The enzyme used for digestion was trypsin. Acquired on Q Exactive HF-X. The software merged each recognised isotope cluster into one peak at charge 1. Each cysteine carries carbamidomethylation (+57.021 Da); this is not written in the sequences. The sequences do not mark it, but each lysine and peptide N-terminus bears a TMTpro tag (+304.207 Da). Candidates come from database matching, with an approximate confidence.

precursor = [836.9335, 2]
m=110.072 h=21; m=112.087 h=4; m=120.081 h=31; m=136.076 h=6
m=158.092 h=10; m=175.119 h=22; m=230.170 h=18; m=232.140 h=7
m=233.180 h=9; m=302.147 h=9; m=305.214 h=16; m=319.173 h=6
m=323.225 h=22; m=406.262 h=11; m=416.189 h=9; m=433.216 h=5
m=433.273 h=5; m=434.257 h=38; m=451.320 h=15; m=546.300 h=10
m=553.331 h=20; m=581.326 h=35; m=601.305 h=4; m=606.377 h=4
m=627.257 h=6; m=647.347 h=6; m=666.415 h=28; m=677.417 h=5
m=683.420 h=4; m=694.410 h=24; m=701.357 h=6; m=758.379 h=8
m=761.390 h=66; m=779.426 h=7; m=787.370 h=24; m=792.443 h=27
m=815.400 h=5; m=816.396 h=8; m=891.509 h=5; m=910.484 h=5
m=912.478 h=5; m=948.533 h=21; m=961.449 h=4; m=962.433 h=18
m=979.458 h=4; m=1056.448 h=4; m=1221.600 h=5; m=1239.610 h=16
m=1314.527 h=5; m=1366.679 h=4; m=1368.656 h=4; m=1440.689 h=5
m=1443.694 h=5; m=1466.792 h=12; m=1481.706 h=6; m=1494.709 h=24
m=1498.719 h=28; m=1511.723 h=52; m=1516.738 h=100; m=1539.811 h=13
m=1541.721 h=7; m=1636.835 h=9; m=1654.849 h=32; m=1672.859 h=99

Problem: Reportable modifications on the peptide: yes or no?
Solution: Yes. To report: dioxidation on W4.

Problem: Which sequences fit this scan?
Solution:
* EFIW(+31.99)NTLNSGR [0.90]

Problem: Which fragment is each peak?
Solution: immonium R-NH3 (112.087) | immonium F (120.081) | y1-NH3 (158.092) | y1 (175.119) | y2 (232.140) | y3-NH3 (302.147) | whole tag (305.214) | y3 (319.173) | a1 (406.262) | y4-NH3 (416.189) | y4 (433.216) | b1 (434.257) | y5 (546.300) | a2 (553.331) | b2 (581.326) | y6 (647.347) | a3 (666.415) | b3 (694.410) | y7 (761.390) | b4 (912.478) | y8-H2O (961.449) | y8-NH3 (962.433) | y8 (979.458) | y10-H2O (1221.600) | y10 (1239.610) | precursor (1672.859)

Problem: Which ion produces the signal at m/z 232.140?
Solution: That's y2 at m/z 232.140, in other words the last 2 residues (GR), charge 1+.

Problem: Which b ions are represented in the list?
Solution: b1, b2, b3 and b4.

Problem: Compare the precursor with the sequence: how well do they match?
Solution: That is an error of -1.0 ppm, since the calculated m/z is 836.9343.

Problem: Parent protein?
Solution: Citrate synthase (CS, A0A9F2Q3X3), residues 333 to 343.